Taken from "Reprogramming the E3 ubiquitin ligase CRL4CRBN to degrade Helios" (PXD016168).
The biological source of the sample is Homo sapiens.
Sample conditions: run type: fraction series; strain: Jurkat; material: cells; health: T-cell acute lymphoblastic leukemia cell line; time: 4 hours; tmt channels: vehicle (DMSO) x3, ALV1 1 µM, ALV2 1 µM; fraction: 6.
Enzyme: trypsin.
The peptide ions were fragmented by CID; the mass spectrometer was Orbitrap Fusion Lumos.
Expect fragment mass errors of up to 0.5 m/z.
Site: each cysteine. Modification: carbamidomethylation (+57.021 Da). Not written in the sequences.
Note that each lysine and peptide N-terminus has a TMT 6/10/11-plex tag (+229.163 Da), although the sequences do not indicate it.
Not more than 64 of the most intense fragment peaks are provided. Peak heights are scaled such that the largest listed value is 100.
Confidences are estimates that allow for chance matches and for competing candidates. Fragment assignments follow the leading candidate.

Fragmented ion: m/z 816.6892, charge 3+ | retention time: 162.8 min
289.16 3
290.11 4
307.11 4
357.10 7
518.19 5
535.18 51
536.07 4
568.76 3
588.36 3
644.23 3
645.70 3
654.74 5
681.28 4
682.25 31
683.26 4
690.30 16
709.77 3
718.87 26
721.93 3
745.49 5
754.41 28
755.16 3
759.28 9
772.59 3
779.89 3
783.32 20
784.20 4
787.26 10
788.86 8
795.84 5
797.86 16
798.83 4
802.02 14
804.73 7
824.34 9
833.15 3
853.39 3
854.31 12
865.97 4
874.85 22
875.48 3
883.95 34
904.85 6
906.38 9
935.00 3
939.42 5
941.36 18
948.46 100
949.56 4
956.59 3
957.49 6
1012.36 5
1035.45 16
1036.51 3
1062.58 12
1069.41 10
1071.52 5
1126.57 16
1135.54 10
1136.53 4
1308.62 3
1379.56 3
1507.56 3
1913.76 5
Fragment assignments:
- 307.11: y2 +QC
- 535.18: y4 +PM
- 682.25: y5 +F
- 783.32: y6 +T
- 854.31: y7 +A
- 941.36: y8 +S
- 1012.36: y9 +A
- 1069.41: y10 +G
- 644.23: b4
- 759.28: b5 +D
- 906.38: b6 +F
- 1035.45: b7 +E
- 1136.53: b8 +T
- 568.76: b8++
- 1308.62: b10 +GD
- 654.74: b10++
- 1379.56: b11 +A
- 690.30: b11++
- 718.87: b12++ +G
- 1507.56: b13 +A
- 754.41: b13++
- 797.86: b14++ +S
- 883.95: b16++ +AT
- 1913.76: b17 +F
- 957.49: b17++
- 1071.52: b19++ +PM
- 1135.54: b20++ +Q
- 289.16: y2-H2O
- 290.11: y2-NH3
- 681.28: b11-H2O++
- 709.77: b12-H2O++
- 745.49: b13-H2O++
- 788.86: b14-H2O++
- 824.34: b15-H2O++
- 874.85: b16-H2O++
- 948.46: b17-H2O++
- 1062.58: b19-H2O++
- 1126.57: b20-H2O++
- 536.07: y4 13C
- 683.26: y5 13C
- 784.20: y6 13C
- 1036.51: b7 13C
ID: ADDLDFETGDAGASATFPMQC
Conf.: 0.99
PTMs: only the fixed ones; Mass error: -0.1 ppm; Matched intensity: 84%; Bond coverage: 15 of 20; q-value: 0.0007; Precursor neutral mass: 2447.046 Da; Cleavage: one end was not made by the enzyme